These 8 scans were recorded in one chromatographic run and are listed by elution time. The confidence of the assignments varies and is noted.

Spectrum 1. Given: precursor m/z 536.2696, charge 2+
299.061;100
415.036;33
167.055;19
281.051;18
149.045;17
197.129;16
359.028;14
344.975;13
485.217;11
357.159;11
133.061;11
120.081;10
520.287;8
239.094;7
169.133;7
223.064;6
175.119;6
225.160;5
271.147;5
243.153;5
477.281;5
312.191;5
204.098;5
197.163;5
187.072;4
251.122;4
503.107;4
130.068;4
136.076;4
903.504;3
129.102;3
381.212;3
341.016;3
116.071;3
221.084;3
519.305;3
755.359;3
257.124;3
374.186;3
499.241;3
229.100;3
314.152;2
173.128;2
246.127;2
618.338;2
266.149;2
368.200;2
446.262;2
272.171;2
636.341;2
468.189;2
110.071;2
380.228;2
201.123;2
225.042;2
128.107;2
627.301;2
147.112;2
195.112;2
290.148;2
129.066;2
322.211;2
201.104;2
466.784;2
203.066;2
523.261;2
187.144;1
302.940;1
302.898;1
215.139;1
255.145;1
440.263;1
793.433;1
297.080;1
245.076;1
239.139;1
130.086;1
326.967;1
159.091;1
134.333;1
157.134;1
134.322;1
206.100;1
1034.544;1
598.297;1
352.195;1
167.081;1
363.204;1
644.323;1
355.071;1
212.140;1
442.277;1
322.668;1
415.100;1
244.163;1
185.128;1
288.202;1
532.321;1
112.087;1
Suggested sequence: [Delta:H(2)C(2)]-LMPMQQIAN (0.40); else another sequence or form (0.60)
Peak identities:
| m/z | ion |
|---|---|
| 133.06 | y1+ |
| 271.15 | b2+ |
| 243.15 | a2+ |
| 204.10 | y2+ |
| 187.07 | y2-NH3+ |
| 755.36 | b6+ |
| 499.24 | b4+ |
| 368.20 | b3+ |
| 627.30 | b5+ |

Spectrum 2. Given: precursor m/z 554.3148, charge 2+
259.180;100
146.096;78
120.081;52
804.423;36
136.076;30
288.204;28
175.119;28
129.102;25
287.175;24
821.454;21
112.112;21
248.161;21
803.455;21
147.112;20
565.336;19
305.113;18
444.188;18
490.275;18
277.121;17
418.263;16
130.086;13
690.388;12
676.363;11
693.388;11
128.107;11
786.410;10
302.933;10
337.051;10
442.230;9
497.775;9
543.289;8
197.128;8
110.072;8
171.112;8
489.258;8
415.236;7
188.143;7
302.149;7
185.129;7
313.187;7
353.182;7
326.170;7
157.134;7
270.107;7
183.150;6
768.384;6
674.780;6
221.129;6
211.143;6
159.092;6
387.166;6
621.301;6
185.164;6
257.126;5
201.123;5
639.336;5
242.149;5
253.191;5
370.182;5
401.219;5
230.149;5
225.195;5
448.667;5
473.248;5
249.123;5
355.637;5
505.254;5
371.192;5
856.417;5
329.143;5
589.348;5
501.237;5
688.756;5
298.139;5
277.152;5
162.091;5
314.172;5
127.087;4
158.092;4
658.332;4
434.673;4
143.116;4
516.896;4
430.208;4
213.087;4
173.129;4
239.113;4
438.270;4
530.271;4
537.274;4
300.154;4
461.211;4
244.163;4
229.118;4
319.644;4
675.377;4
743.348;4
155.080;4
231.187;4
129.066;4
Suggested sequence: [Delta:H(2)C(2)]-LFQQFGLTK (0.85); else another sequence or form (0.15)
Peak identities:
| m/z | ion |
|---|---|
| 259.18 | a2+ |
| 120.08 | imm(F) |
| 804.42 | y7-NH3+ |
| 129.10 | y1-H2O+ |
| 287.18 | b2+ |
| 821.45 | y7+ |
| 112.11 | a1+ |
| 248.16 | y2+ |
| 803.46 | y7-H2O+ |
| 147.11 | y1+ |
| 565.34 | y5+ |
| 418.26 | y4+ |
| 130.09 | y1-NH3+ |
| 676.36 | y6-NH3+ |
| 693.39 | y6+ |
| 543.29 | b4+ |
| 415.24 | b3+ |
| 201.12 | y4-NH3++ |
| 230.15 | y2-H2O+ |
| 461.21 | int(QQFG) |
| 675.38 | y6-H2O+ |

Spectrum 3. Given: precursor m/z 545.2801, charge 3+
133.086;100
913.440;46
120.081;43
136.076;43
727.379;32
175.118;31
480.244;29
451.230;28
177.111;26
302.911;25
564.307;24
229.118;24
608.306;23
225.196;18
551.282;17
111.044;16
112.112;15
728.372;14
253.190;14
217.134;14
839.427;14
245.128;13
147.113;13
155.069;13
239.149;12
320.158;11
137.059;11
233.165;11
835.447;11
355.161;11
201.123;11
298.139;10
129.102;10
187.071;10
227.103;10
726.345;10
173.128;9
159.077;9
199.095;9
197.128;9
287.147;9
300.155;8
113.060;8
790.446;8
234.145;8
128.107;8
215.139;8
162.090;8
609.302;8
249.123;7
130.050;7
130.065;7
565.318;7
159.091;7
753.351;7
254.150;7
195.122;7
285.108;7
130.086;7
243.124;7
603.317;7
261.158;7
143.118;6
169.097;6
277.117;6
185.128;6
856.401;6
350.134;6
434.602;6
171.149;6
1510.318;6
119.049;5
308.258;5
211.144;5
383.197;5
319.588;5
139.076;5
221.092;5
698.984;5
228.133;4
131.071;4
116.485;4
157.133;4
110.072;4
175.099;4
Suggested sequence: [Delta:H(2)C(2)]-LGGPEAGLGEYLFER (0.85); else another sequence or form (0.15)
Peak identities:
| m/z | ion |
|---|---|
| 913.44 | y7+ |
| 120.08 | imm(F) |
| 136.08 | imm(Y) |
| 727.38 | y5+ |
| 175.12 | y1+ |
| 480.24 | b5+ |
| 451.23 | y3+ |
| 608.31 | b7+ |
| 551.28 | b6+ |
| 112.11 | a1+ |
| 355.16 | int(GPEA) |
| 298.14 | int(PEA) |
| 197.13 | b2+ |
| 300.16 | int(LGE) |
| 254.15 | b3+ |
| 350.13 | int(GEY) |
| 228.13 | int(GLG) |

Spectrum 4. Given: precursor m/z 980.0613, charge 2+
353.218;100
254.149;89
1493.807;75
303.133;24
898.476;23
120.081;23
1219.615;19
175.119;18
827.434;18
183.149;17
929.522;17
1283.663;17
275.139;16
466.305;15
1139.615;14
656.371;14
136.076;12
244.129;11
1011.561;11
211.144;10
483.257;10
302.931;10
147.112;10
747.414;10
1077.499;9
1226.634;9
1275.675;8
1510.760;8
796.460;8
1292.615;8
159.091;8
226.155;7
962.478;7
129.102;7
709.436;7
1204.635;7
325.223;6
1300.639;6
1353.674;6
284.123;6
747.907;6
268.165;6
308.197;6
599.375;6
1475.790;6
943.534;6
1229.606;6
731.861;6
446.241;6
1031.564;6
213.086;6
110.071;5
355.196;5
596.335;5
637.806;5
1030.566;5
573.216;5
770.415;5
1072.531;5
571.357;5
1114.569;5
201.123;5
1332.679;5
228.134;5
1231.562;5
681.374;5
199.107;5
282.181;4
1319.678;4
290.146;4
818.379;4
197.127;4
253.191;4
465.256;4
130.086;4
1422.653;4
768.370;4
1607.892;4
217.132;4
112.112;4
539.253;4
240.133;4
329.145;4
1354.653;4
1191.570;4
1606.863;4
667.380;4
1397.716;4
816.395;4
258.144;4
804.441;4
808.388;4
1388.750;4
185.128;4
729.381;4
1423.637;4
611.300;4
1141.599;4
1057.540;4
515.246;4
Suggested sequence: [Delta:H(2)C(2)]-INVLPLGSGAIAGNPLGVDR (0.90)
Peak identities:
| m/z | ion |
|---|---|
| 353.22 | b3+ |
| 254.15 | b2+ |
| 1493.81 | y16+ |
| 898.48 | y9+ |
| 175.12 | y1+ |
| 827.43 | y8+ |
| 183.15 | int(LP-CO) |
| 1283.66 | y14+ |
| 466.31 | b4+ |
| 1139.62 | y12+ |
| 656.37 | y6+ |
| 1011.56 | y10+ |
| 211.14 | int(LP) |
| 483.26 | int(PLGSGA) |
| 747.41 | y16++ |
| 1226.63 | y13+ |
| 226.16 | a2+ |
| 325.22 | a3+ |
| 268.17 | int(PLG) |
| 1475.79 | y16-H2O+ |
| 446.24 | y4+ |
| 355.20 | int(PLGS) |
| 770.42 | y7+ |
| 290.15 | y2+ |
| 112.11 | a1+ |
| 240.13 | int(LGS-H2O) |
| 258.14 | int(LGS) |
| 185.13 | int(AI) |

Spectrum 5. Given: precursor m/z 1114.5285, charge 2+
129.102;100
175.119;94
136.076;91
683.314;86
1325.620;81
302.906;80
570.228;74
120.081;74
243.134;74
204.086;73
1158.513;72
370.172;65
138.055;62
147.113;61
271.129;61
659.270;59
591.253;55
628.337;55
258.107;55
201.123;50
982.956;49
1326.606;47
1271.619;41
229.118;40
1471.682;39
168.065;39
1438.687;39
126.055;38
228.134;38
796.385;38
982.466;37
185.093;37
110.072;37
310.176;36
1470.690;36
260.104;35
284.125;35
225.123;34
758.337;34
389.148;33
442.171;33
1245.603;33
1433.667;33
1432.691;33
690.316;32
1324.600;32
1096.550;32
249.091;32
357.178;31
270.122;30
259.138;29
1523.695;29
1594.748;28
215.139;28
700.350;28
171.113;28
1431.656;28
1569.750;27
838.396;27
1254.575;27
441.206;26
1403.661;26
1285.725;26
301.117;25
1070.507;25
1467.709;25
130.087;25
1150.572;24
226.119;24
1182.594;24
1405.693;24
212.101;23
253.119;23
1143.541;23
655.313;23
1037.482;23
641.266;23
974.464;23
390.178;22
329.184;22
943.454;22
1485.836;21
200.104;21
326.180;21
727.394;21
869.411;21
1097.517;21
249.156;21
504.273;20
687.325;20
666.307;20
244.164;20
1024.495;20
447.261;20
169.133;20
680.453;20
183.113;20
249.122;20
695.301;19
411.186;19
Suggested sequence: [Acetyl]-EVMQEVAQLSQFDEELYK (0.80); else another sequence or form (0.20)
Peak identities:
| m/z | ion |
|---|---|
| 129.10 | y1-H2O+ |
| 136.08 | imm(Y) |
| 120.08 | imm(F) |
| 243.13 | a2+ |
| 1158.51 | y9+ |
| 147.11 | y1+ |
| 271.13 | b2+ |
| 659.27 | b5+ |
| 1271.62 | y10+ |
| 1471.68 | y12+ 13C |
| 796.39 | y6+ |
| 310.18 | y2+ |
| 1470.69 | y12+ |
| 758.34 | b6+ |
| 389.15 | int(MQE) |
| 1432.69 | b12+ |
| 357.18 | int(QEV) |
| 700.35 | y11++ |
| 1569.75 | y13+ |
| 1254.58 | y10-NH3+ |
| 1070.51 | b9+ |
| 130.09 | y1-NH3+ |
| 253.12 | b2-H2O+ |
| 641.27 | b5-H2O+ |
| 329.18 | int(QLS) |
| 943.45 | y7+ |

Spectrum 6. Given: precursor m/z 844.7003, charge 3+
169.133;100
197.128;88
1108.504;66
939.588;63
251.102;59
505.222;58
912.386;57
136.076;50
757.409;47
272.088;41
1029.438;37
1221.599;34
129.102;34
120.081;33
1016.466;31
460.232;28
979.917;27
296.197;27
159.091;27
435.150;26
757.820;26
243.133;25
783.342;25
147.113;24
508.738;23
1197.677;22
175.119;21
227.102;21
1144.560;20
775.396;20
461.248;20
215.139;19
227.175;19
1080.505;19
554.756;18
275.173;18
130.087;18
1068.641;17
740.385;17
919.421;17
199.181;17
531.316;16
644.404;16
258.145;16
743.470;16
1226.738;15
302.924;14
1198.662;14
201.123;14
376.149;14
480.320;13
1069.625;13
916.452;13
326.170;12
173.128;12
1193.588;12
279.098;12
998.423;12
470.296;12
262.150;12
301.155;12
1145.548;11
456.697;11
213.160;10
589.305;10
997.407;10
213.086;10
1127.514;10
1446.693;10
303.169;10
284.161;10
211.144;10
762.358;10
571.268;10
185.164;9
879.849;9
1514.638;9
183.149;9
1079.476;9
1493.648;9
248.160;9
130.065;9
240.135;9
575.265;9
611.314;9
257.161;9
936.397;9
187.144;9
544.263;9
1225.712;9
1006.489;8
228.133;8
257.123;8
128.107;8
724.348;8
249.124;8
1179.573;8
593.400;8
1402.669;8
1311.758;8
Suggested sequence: DYPVVSIEDPFDQDDWGAWQK, carrying a sodium ion in place of a proton (+21.982 Da) at an undetermined site (0.90)
Peak identities:
| m/z | ion |
|---|---|
| 251.10 | a2+ |
| 912.39 | y7+ |
| 136.08 | imm(Y) |
| 1029.44 | y17++ |
| 129.10 | y1-H2O+ |
| 120.08 | imm(F) |
| 979.92 | y16++ |
| 296.20 | int(PVV) |
| 159.09 | imm(W) |
| 757.82 | y12++ |
| 147.11 | y1+ |
| 775.40 | y6+ |
| 461.25 | y3+ |
| 275.17 | y2+ |
| 130.09 | y1-NH3+ |
| 258.15 | y2-NH3+ |
| 376.15 | b3+ |
| 279.10 | b2+ |
| 456.70 | y7++ |
| 589.31 | y5+ |
| 1127.51 | y19++ |
| 879.85 | y14++ |
| 1514.64 | y12+ |
| 257.16 | y2-H2O+ |
| 936.40 | y15++ |

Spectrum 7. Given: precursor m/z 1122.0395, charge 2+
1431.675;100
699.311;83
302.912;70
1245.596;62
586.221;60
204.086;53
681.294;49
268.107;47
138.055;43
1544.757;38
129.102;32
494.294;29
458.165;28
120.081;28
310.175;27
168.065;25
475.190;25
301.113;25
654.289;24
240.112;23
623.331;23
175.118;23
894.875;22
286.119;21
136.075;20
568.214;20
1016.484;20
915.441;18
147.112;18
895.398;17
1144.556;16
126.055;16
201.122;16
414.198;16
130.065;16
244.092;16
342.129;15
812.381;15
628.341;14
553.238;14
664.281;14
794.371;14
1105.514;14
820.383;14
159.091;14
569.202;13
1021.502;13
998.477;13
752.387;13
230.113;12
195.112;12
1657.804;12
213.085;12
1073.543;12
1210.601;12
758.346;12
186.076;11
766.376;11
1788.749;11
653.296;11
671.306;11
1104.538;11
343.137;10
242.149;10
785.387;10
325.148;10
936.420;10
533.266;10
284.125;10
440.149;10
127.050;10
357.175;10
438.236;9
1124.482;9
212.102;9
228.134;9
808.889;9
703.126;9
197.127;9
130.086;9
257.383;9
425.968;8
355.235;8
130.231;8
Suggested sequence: [Acetyl]-GWGDQLIWTQTYEEALYK (0.50); else another sequence or form (0.50)
Peak identities:
| m/z | ion |
|---|---|
| 1431.68 | y11+ |
| 699.31 | b6+ |
| 1245.60 | y10+ |
| 586.22 | b5+ |
| 681.29 | b6-H2O+ |
| 268.11 | b2-H2O+ |
| 1544.76 | y12+ |
| 129.10 | y1-H2O+ |
| 494.29 | y4+ |
| 458.17 | b4+ |
| 310.18 | y2+ |
| 301.11 | int(GDQ) |
| 623.33 | y5+ |
| 286.12 | b2+ |
| 136.08 | imm(Y) |
| 568.21 | b5-H2O+ |
| 1016.48 | y8+ |
| 915.44 | y7+ |
| 147.11 | y1+ |
| 1144.56 | y9+ |
| 414.20 | int(GDQL) |
| 244.09 | int(DQ) |
| 812.38 | b7+ |
| 794.37 | b7-H2O+ |
| 159.09 | imm(W) |
| 569.20 | b5-NH3+ |
| 998.48 | b8+ |
| 752.39 | y6+ |
| 230.11 | int(TQ) |
| 343.14 | b3+ |
| 242.15 | int(QL) |
| 440.15 | b4-H2O+ |
| 357.18 | int(DQL) |
| 212.10 | int(TQ-H2O) |
| 130.09 | y1-NH3+ |
| 355.24 | int(QLI) |

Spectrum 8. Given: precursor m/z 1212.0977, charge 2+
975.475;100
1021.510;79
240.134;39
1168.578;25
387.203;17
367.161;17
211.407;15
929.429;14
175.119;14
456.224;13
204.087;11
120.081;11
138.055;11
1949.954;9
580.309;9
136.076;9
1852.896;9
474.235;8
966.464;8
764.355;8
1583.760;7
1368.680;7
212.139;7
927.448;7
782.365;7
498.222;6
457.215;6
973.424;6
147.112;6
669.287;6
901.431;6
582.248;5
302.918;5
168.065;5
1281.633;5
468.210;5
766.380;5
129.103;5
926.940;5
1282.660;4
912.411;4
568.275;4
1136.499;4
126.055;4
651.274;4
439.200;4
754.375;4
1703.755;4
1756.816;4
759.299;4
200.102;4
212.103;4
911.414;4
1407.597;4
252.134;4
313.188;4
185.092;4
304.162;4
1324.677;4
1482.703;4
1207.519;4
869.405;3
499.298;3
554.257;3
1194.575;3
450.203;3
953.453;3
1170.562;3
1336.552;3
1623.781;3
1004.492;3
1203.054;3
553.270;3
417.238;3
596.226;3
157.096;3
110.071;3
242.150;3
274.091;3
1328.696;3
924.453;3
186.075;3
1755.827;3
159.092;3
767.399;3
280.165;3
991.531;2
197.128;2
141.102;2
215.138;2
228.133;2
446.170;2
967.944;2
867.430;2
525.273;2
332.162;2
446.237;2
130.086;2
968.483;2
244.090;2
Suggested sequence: [Delta:H(2)C(2)]-VNFSPPGDTNSLFPGTWYLER (0.85); else another sequence or form (0.15)
Peak identities:
| m/z | ion |
|---|---|
| 975.48 | y17++ |
| 1021.51 | y8+ |
| 240.13 | b2+ |
| 1168.58 | y9+ |
| 387.20 | b3+ |
| 367.16 | int(PPGD) |
| 175.12 | y1+ |
| 456.22 | b4-H2O+ |
| 120.08 | imm(F) |
| 1949.95 | y17+ |
| 580.31 | y4+ |
| 136.08 | imm(Y) |
| 1852.90 | y16+ |
| 474.24 | b4+ |
| 966.46 | y17-H2O++ |
| 1583.76 | y13+ |
| 1368.68 | y11+ |
| 212.14 | a2+ |
| 927.45 | y16++ 13C |
| 457.22 | b4-NH3+ |
| 582.25 | int(PPGDTN) |
| 468.21 | int(PPGDT) |
| 766.38 | y5+ |
| 926.94 | y16++ |
| 1756.82 | y15+ 13C |
| 252.13 | int(PPG) |
| 185.09 | int(SP) |
| 304.16 | y2+ |
| 1482.70 | b14-NH3+ |
| 869.41 | y15-H2O++ |
| 554.26 | b5-NH3+ |
| 1004.49 | y8-NH3+ |
| 553.27 | b5-H2O+ |
| 417.24 | y3+ |
| 157.10 | int(SP-CO) |
| 924.45 | y7+ |
| 1755.83 | y15+ |
| 159.09 | imm(W) |
| 867.43 | y6+ |
| 332.16 | int(FSP) |
| 446.24 | a4+ |

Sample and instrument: Sample origin: Homo sapiens. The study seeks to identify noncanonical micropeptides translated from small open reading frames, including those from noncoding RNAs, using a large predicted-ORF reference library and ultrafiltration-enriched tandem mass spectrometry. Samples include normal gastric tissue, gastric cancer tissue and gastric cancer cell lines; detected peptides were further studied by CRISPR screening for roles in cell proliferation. The enzyme used for digestion was trypsin. Setup: Orbitrap Fusion Lumos, HCD.